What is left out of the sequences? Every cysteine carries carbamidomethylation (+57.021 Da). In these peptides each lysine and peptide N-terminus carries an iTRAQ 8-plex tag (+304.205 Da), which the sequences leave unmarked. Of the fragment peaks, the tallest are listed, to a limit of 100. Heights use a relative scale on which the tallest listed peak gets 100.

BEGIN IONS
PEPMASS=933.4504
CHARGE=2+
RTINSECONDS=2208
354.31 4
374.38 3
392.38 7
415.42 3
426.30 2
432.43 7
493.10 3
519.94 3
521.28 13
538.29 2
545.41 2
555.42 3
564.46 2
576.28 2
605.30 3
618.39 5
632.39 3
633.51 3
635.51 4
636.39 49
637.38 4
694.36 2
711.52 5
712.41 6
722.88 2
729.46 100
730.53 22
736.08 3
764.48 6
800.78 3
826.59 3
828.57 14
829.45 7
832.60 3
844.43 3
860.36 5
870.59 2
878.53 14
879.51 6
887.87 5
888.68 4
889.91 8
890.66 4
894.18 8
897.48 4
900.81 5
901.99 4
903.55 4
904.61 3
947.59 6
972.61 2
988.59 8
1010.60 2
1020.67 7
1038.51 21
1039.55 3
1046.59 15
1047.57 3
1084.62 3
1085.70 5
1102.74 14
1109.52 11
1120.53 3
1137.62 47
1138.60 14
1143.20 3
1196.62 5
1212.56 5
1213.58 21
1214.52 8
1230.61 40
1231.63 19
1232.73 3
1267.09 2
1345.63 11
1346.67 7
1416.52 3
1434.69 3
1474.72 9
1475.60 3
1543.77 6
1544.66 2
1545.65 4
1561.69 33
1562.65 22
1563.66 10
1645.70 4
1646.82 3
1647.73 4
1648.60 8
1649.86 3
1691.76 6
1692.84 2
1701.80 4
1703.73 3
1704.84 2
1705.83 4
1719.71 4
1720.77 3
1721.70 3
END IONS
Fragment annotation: b1 (392.38); y3 (432.43); b2 (521.28); y4 (545.41); b3-H2O (618.39); y5 (632.39); b3 (636.39); b3+i (637.38); y6-H2O (711.52); y6-NH3 (712.41); y6 (729.46); y6+i (730.53); b4 (764.48); y7 (828.57); y7+i (829.45); b5 (878.53); b5+i (879.51); y8 (988.59); b6 (1038.51); b6+i (1039.55); y9-H2O (1084.62); y9 (1102.74); a7 (1109.52); b7-NH3 (1120.53); b7 (1137.62); b7+i (1138.60); y10-H2O (1212.56); y10-NH3 (1213.58); y10-NH3+i (1214.52); y10 (1230.61); y10+i (1231.63); y11 (1345.63); y11+i (1346.67); b10 (1434.69); y12 (1474.72); y12+i (1475.60); b12 (1691.76); b12+i (1692.84)
Best match: SEDQNCVPSLQER (0.99)
PTMs: only the fixed ones | Molecular formula: C68[13C]7H124N23[15N]O29S | Explained intensity: 64% | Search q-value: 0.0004 | Protein match: Proline-rich coiled-coil 2B (Prrc2b, D3ZZ51) | Residues: 746-758 | Measured neutral mass: 1864.886 Da | Order not fixed by the main ion series: Q11-E12

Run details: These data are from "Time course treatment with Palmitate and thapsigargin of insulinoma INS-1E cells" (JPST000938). The sample analysed here came from Rattus rattus. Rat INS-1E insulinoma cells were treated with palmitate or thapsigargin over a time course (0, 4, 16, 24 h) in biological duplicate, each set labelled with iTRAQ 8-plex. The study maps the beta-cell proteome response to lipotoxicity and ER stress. Conditions of this sample: material: INS-1E insulinoma cells; strain: INS-1E. Cleaved with trypsin. Run on LTQ Orbitrap Velos, fragmented with CID. Fragment m/z values are accurate only to about 0.5.